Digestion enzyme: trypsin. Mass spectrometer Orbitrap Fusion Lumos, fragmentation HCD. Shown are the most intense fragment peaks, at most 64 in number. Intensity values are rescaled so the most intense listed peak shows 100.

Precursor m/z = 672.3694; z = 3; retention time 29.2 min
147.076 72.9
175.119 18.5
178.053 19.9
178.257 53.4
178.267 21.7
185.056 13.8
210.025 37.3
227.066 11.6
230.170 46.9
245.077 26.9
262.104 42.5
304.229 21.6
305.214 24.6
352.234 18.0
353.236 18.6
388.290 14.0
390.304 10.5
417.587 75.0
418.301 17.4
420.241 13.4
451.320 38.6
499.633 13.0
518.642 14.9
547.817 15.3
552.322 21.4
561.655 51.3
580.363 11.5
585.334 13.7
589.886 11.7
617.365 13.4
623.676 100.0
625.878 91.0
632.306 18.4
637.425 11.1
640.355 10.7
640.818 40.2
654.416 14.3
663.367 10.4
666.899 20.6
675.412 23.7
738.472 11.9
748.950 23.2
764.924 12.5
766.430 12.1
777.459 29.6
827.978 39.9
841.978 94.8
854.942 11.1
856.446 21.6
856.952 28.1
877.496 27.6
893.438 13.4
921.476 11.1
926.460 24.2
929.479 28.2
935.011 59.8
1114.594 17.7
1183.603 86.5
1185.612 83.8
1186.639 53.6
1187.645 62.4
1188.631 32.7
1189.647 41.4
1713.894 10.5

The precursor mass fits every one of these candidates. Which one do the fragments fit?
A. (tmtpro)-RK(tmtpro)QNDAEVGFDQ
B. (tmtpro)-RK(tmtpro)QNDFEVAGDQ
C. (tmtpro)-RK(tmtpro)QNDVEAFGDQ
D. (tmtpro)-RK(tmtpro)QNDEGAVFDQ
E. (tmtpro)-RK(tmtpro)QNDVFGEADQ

E fits best.

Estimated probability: 99%
Fragment ions: y1 at 147.08, y2-NH3 at 245.08, y2 at 262.10, tag ion at 305.21, b5-NH3 2+ at 617.37, b5 2+ at 625.88, b6-NH3 2+ at 666.90, b6 2+ at 675.41, b7 2+ at 748.95, b8 2+ at 777.46, b9 2+ at 841.98, b10 2+ at 877.50, b11 2+ at 935.01